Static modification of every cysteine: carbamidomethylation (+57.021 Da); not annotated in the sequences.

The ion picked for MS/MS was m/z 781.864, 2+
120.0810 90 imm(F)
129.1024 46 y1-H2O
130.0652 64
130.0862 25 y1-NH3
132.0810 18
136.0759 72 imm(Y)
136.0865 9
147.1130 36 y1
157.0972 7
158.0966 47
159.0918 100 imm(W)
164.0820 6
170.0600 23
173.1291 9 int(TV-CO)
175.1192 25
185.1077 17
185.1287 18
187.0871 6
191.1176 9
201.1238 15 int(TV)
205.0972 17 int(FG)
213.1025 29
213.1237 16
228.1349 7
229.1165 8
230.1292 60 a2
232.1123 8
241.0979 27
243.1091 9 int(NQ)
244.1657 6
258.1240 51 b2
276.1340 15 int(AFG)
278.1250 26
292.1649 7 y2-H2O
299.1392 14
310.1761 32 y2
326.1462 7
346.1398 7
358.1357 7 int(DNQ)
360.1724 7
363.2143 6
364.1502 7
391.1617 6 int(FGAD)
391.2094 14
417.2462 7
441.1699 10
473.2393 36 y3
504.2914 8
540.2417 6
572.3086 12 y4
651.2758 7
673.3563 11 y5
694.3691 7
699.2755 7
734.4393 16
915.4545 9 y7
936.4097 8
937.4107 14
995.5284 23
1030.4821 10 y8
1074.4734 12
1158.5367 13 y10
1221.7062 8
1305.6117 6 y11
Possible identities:
  WAFGADNQTVYYK (99%)
Modified residues: none
Chemical formula: C74H99N17O21
Calculated monoisotopic mass: 1561.7201 Da
Intensity explained: 55%
Taxon: Treponema denticola
Precursor neutral mass: 1561.713 Da
Termini: one end was not made by the enzyme

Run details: This one is from Treponema denticola ATCC 35405. The sample: strain: ATCC 35405. The peptides result from digestion with trypsin. The experiment used Q Exactive as its mass spectrometer.